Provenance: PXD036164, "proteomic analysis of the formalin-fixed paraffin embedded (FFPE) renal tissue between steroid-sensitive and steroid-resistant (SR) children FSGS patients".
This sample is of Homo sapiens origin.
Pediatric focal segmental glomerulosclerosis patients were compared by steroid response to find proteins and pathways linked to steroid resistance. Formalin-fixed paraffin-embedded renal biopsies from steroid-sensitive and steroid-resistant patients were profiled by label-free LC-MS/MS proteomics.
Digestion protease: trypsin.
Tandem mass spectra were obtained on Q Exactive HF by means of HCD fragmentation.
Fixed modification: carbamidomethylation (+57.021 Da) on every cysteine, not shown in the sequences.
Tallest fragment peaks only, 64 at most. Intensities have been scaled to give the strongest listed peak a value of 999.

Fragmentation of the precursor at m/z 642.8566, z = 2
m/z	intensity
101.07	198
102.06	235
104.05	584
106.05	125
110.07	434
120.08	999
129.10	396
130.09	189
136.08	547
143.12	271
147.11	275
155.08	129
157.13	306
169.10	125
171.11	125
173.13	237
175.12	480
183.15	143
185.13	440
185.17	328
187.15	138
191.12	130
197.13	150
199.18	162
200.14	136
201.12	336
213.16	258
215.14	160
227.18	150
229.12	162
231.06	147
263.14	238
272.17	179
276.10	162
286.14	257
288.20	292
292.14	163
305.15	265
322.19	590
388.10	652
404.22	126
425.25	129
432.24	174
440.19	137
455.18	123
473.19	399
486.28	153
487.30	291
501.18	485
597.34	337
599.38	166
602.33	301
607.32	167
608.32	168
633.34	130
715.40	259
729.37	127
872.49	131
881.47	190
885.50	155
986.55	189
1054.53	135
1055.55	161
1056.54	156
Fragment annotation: imm. Y 136.08, y1 175.12, y2 288.20, b2 305.15, b3 404.22, y8-H2O++ 432.24, y5 597.34, y8 881.47
Candidate: (fo)-IYVGNLPPDIR
How sure: 30%
Other contenders: none in contention